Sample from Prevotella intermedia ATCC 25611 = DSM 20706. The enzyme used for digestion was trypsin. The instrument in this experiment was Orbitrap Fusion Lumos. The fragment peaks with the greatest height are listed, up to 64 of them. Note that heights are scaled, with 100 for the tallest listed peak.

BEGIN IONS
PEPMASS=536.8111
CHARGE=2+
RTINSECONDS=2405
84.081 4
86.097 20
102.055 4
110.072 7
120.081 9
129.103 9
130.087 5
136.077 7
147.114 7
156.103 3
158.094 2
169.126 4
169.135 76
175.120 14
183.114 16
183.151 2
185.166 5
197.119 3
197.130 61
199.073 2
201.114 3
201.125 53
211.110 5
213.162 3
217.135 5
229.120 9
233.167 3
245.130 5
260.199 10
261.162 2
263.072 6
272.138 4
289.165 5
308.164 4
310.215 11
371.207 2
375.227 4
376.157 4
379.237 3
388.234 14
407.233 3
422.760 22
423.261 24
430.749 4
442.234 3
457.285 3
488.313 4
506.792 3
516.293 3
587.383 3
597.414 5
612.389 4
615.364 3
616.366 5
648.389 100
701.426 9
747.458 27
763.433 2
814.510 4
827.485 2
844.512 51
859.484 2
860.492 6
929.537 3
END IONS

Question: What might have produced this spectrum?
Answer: EVPVIFVNR (prob. 99%)

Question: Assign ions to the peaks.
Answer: 648.389 y5, 169.135 internal VP-CO, 197.130 internal VP, 201.125 a2, 844.512 y7, 747.458 y6, 423.261 y7++ isotope, 422.760 y7++, 86.097 imm. L/I, 175.120 y1, 388.234 y3, 310.215 internal PVI, 229.120 b2, 120.081 imm. F, 185.166 internal VI-CO, 289.165 y2, 211.110 b2-H2O, 272.138 y2-NH3, 102.055 a1, 308.164 b3-H2O, 407.233 b4-H2O, 233.167 internal IF-CO, 457.285 internal PVIF, 213.162 internal VI, 261.162 internal IF, 827.485 y7-NH3, 371.207 y3-NH3, 158.094 y1-NH3

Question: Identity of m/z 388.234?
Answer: The identity of the m/z 388.234 peak is y3: the last 3 residues (VNR), charge 1+.

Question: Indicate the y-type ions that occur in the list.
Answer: y1, y2, y3, y5, y6 and y7.